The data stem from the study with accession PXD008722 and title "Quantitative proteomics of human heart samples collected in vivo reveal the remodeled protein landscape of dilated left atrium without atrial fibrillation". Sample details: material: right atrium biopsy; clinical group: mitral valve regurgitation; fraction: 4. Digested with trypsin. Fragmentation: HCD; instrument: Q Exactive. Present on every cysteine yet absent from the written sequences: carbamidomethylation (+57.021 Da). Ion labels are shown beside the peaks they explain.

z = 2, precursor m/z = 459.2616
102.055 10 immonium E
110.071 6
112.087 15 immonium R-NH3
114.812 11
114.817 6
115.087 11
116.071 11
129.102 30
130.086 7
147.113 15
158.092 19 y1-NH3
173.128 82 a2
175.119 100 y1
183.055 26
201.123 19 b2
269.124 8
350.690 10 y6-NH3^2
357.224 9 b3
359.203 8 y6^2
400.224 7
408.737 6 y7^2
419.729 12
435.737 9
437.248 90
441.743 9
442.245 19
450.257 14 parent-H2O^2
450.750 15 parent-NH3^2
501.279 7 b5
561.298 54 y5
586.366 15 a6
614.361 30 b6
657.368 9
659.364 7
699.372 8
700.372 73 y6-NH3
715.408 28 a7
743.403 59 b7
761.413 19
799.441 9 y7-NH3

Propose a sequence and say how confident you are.
TVRGSLER
Reliability: 99%
Alternative assignments: none close